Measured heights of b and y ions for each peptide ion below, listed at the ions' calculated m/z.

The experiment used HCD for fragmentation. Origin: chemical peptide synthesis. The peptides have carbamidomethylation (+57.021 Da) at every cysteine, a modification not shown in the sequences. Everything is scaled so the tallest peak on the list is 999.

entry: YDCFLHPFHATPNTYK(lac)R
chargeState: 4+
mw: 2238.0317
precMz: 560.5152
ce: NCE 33
mz: [175.119, 269.653, 279.098, 320.177, 375.235, 425.725, 476.248, 538.298, 580.296, 639.346, 702.357, 753.389, 850.442, 951.489, 1022.527, 1159.585, 1403.707]
rel_int: [532, 49, 188, 46, 311, 407, 88, 422, 80, 535, 87, 539, 999, 140, 133, 49, 40]
label: ["y1", "y3^2", "b2", "y4^2", "y2", "y6^2", "y7^2", "y3", "y9^2", "y4", "y11^2", "y5", "y6", "y7", "y8", "y9", "y11"]

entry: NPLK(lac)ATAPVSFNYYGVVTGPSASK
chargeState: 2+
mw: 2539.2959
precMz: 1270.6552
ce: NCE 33
mz: [147.113, 212.103, 234.145, 325.187, 489.267, 525.303, 546.288, 596.340, 647.336, 697.388, 746.404, 768.425, 845.473, 902.494, 1065.557, 1228.621, 1342.664, 1489.732, 1576.764, 1772.885, 1843.922]
rel_int: [77, 521, 72, 987, 346, 740, 633, 551, 971, 275, 578, 121, 114, 675, 377, 298, 247, 238, 188, 999, 220]
label: ["y1", "b2", "y2", "b3", "y5", "b4", "y6", "b5", "y7", "b6", "y8", "b7", "y9", "y10", "y11", "y12", "y13", "y14", "y15", "y17", "y18"]

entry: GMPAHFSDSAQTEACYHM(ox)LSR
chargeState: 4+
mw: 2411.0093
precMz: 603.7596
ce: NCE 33
mz: [175.119, 189.069, 262.151, 286.122, 330.168, 375.235, 411.700, 494.218, 501.211, 522.270, 527.234, 591.755, 615.764, 641.286, 659.329, 680.285, 741.827, 822.393, 842.856, 843.345, 930.377, 959.907, 1001.415, 1053.460, 1129.473]
rel_int: [999, 567, 462, 38, 325, 556, 261, 160, 56, 587, 148, 181, 55, 127, 849, 309, 244, 713, 213, 193, 302, 174, 292, 735, 89]
label: ["y1", "b2", "y2", "b3", "y5^2", "y3", "y6^2", "b5", "b10^2", "y4", "y8^2", "y9^2", "b12^2", "b6", "y5", "b13^2", "y12^2", "y6", "y14^2", "b8", "b9", "y16^2", "b10", "y8", "b11"]

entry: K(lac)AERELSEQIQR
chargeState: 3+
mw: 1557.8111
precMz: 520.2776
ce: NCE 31
mz: [175.119, 208.634, 272.160, 272.664, 279.156, 303.178, 337.185, 343.677, 400.219, 401.203, 416.262, 443.735, 508.256, 544.320, 557.304, 572.286, 579.815, 644.336, 673.363, 679.855, 686.347, 760.395, 799.431, 873.479, 886.463, 1002.521, 1015.505, 1143.564]
rel_int: [559, 43, 226, 45, 53, 501, 16, 493, 180, 86, 690, 325, 175, 866, 71, 84, 144, 844, 453, 999, 721, 475, 270, 36, 213, 40, 255, 128]
label: ["y1", "y3^2", "b2", "y4^2", "b4^2", "y2", "y5^2", "b5^2", "b6^2", "b3", "y3", "b7^2", "b8^2", "y4", "b4", "b9^2", "y9^2", "y10^2", "y5", "y11^2", "b5", "y6", "b6", "y7", "b7", "y8", "b8", "b9"]

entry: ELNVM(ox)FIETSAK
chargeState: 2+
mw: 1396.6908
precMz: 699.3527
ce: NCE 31
mz: [147.113, 218.150, 243.134, 305.182, 357.177, 406.230, 471.734, 521.268, 535.272, 648.356, 750.349, 795.425, 942.460, 1155.571]
rel_int: [979, 202, 589, 361, 588, 385, 207, 72, 736, 556, 117, 983, 999, 241]
label: ["y1", "y2", "b2", "y3", "b3", "y4", "y8^2", "y9^2", "y5", "y6", "b6", "y7", "y8", "y10"]

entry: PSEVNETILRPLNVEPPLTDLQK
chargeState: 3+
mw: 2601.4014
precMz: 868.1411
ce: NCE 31
mz: [147.113, 185.092, 275.171, 314.135, 388.255, 407.737, 413.203, 456.263, 503.282, 527.246, 570.306, 604.330, 656.289, 675.375, 717.414, 781.930, 810.459, 814.467, 867.001, 911.520, 923.543, 943.505, 974.067, 1038.589, 1040.562, 1050.570, 1095.610, 1108.084, 1139.605, 1145.144, 1209.666, 1228.655, 1253.182, 1253.674, 1366.758, 1463.785, 1691.896]
rel_int: [549, 574, 364, 610, 64, 86, 586, 613, 153, 71, 86, 64, 22, 108, 14, 100, 48, 58, 98, 999, 28, 15, 169, 64, 57, 134, 261, 80, 26, 177, 255, 39, 77, 395, 18, 30, 150]
label: ["y1", "b2", "y2", "b3", "y3", "y7^2", "b4", "y8^2", "y4", "b5", "b10^2", "y5", "b6", "b12^2", "y6", "b14^2", "y14^2", "y7", "y15^2", "y8", "y16^2", "b17^2", "y17^2", "y18^2", "y9", "b19^2", "y19^2", "b20^2", "b10", "y20^2", "y21^2", "b22^2", "y22^2", "y11", "y12", "b13", "b15"]

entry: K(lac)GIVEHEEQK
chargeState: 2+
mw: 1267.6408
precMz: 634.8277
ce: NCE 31
mz: [147.113, 258.145, 275.171, 300.174, 335.661, 368.703, 371.229, 400.183, 404.214, 433.224, 449.717, 470.297, 497.746, 506.259, 533.257, 534.770, 561.775, 599.340, 670.315, 736.399, 799.358, 865.441, 898.427, 994.484, 1011.511, 1068.532, 1122.543]
rel_int: [343, 999, 210, 21, 9, 17, 995, 25, 84, 47, 22, 95, 46, 86, 156, 75, 40, 39, 302, 114, 406, 132, 521, 188, 139, 294, 91]
label: ["y1", "b2", "y2", "b5^2", "y5^2", "b6^2", "b3", "y6^2", "y3", "b7^2", "y7^2", "b4", "b8^2", "y8^2", "y4", "y9^2", "b9^2", "b5", "y5", "b6", "y6", "b7", "y7", "b8", "y8", "y9", "b9"]

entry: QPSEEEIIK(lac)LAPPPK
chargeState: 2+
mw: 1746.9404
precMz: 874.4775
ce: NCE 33
mz: [147.113, 226.119, 244.166, 341.218, 438.271, 509.308, 622.392, 822.508, 935.592]
rel_int: [412, 99, 115, 293, 999, 152, 104, 114, 153]
label: ["y1", "b2", "y2", "y3", "y4", "y5", "y6", "y7", "y8"]